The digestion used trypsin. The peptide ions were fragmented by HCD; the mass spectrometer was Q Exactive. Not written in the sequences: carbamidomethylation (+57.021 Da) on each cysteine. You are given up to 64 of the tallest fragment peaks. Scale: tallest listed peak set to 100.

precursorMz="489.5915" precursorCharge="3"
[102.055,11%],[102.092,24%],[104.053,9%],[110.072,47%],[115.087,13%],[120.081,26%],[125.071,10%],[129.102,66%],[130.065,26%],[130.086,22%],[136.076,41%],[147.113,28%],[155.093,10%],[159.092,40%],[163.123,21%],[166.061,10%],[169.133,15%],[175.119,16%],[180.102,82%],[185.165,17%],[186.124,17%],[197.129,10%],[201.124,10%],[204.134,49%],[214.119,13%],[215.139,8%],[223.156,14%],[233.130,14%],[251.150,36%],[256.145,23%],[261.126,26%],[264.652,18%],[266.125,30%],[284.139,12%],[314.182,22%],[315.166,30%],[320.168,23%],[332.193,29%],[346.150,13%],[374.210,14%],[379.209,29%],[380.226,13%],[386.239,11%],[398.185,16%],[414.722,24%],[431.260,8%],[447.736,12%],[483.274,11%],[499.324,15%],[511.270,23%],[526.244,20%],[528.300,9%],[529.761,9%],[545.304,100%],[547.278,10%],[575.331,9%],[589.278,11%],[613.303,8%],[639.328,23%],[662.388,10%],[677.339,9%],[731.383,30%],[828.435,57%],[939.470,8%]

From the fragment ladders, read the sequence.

From precursor m/z 489.5915 and charge 3+, the neutral mass comes to 1465.753 Da.

The y-ion series, read from the C-terminus, with a start of 19.018 (water plus a proton):
y1 147.113: +128.095 = K
y2 204.134: +57.021 = G
y3 332.193: +128.059 = Q
y4 431.260: +99.067 = V
y? 545.304: +114.044 = a mass that would fit N, or G + G
y? 731.383: +186.079 = W
y? 828.435: +97.052 = P
Subtracting the last y ion from MH+: 638.32 = residues not identified by this step

b-ion series, N-terminus onward, starting at 1.007 (a proton):
b2 261.126: +260.119 = a mass that would fit L/I + M(+15.99), or P + Y
b3 374.210: +113.084 = L/I
b4 511.270: +137.060 = H
b5 639.328: +128.058 = Q

Combined: [gap 260.119]LHQPW[gap 114.044]VQGK. These steps give only the mass of each gap. Leu and Ile weigh the same, so both are written L.

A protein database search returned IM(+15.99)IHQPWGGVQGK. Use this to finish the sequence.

260.119 Da is IM(+15.99), whose residues add up to 260.119.
114.044 Da is GG, whose residues add up to 114.043.
The peptide's calculated mass is 1465.750 Da.

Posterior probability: 0.99
Peak annotations:
147.11  y1
204.13  y2
332.19  y3
431.26  y4
545.30  y6
731.38  y7
828.44  y8
414.72  y8^2
547.28  y10^2
677.34  y12^2
261.13  b2
374.21  b3
511.27  b4
639.33  b5
320.17  b5^2
129.10  y1-H2O
130.09  y1-NH3
186.12  y2-H2O
314.18  y3-H2O
315.17  y3-NH3
939.47  y9-NH3
197.13  b2-CH4SO
575.33  b5-CH4SO
233.13  a2
483.27  a4
214.12  internal GGV
223.16  internal IH-CO
251.15  internal IH
256.15  internal PW-CO
266.13  internal HQ
284.14  internal PW
379.21  internal IHQ
398.19  internal M(+15.99)IH
526.24  internal M(+15.99)IHQ
104.05  immonium M
110.07  immonium H
159.09  immonium W